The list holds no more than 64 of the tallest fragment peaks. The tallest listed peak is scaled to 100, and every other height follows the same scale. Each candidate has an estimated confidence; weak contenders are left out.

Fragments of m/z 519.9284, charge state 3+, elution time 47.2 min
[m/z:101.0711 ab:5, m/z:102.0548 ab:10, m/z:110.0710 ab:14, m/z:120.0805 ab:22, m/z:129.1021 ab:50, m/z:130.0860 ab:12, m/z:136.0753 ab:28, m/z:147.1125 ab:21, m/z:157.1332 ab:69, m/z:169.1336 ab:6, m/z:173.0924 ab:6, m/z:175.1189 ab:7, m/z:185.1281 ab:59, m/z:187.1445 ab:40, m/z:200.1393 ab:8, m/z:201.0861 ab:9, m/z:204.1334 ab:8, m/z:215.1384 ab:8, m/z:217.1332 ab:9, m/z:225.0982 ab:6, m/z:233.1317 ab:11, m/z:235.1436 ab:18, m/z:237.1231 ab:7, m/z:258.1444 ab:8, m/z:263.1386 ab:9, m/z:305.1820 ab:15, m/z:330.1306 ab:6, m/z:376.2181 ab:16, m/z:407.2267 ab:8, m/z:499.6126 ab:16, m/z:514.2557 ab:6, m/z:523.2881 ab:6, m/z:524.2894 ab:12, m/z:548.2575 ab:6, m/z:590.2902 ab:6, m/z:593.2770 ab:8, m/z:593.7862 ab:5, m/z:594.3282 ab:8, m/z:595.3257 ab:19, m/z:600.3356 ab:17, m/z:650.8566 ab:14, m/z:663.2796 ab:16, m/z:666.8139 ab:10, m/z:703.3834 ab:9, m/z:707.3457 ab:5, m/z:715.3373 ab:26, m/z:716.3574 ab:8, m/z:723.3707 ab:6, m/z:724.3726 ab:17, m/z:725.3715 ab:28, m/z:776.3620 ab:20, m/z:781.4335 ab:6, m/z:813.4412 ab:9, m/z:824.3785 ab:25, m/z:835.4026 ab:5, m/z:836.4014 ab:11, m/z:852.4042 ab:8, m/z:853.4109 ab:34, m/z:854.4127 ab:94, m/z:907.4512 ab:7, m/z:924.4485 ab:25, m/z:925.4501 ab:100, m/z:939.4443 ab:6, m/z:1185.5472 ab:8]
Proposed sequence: KPFSEEHLQWEK
Conf.: highly likely, 90%
Also possible: none
Modifications: none
Formula: C72H104N18O21
Calculated monoisotopic mass: 1556.7623 Da
Bonds covered: 5 of 11
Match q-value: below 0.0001
Fragment annotation:
y1: 147.1125
y4: 590.2902
y9: 1185.5472
y9++: 593.2770
y10++: 666.8139
y11++: 715.3373
y1-H2O: 129.1021
y1-NH3: 130.0860
y2-H2O: 258.1444
imm(Q): 101.0711
imm(E): 102.0548
imm(H): 110.0710
imm(F): 120.0805
Looks chimeric with: IAEEAFATGK (2+), giving b2 185.1281, y2 204.1334, y3 305.1820, y4 376.2181, y5 523.2881, y8 852.4042

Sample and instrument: The digesting enzyme was trypsin. Acquisition: HCD on Orbitrap Exploris 480.